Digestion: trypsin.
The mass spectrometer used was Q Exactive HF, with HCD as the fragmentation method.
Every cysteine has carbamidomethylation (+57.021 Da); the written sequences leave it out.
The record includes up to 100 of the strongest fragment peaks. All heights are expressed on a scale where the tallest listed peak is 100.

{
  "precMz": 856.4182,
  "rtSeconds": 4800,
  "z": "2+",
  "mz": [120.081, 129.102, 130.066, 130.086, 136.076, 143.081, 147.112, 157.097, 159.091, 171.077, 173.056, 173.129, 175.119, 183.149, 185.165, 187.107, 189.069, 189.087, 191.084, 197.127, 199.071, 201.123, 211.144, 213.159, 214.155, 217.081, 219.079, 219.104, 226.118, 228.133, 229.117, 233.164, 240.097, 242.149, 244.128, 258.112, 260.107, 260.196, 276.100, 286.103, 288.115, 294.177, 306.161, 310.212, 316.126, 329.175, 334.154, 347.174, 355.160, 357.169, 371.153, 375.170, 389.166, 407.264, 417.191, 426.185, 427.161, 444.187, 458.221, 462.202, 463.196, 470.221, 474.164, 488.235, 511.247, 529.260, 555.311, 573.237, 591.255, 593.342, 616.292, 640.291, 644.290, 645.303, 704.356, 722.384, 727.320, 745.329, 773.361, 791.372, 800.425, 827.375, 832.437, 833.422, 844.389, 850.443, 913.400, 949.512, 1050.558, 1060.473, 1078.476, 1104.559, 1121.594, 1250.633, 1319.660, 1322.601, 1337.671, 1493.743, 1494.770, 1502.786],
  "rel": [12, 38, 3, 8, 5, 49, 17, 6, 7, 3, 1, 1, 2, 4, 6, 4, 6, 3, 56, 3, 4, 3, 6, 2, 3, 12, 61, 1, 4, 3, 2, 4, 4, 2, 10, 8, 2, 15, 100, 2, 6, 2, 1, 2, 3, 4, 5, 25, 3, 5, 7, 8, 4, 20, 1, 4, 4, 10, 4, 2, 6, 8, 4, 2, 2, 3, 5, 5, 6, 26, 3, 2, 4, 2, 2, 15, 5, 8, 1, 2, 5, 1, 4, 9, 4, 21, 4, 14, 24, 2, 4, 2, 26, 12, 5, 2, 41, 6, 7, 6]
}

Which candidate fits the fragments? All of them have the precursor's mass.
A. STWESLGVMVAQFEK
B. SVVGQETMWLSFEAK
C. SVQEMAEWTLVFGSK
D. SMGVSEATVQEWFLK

SMGVSEATVQEWFLK, option D. b and y ions matched: 5 for A, 2 for B, 2 for C and 15 for D.

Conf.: 99%
Interpreted peaks: 276.100 [b3], 219.079 [b2], 191.084 [a2], 1337.671 [y11], 129.102 [y1-H2O], 593.342 [y4], 1121.594 [y9], 347.174 [a4], 1050.558 [y8], 850.443 [y6], 407.264 [y3], 147.112 [y1], 722.384 [y5], 260.196 [y2], 949.512 [y7], 120.081 [imm. F], 1250.633 [y10], 217.081 [int SE], 244.128 [int GVS], 444.187 [b5-H2O], 833.422 [y6-NH3], 375.170 [b4], 130.086 [y1-NH3], 159.091 [imm. W], 157.097 [int GV], 591.255 [int QEWF], 189.069 [int MG], 463.196 [int EWF], 1319.660 [y11-H2O], 573.237 [b6-H2O], 334.154 [int WF], 458.221 [int TVQE], 226.118 [int GVS-H2O], 832.437 [y6-H2O], 199.071 [int SE-H2O], 187.107 [int VS], 389.166 [int SEAT], 844.389 [b9-H2O], 201.123 [int TV], 228.133 [int VQ], 189.087 [int SE-CO], 316.126 [int EW], 462.202 [b5], 1104.559 [y9-NH3], 173.129 [int TV-CO], 306.161 [int WF-CO]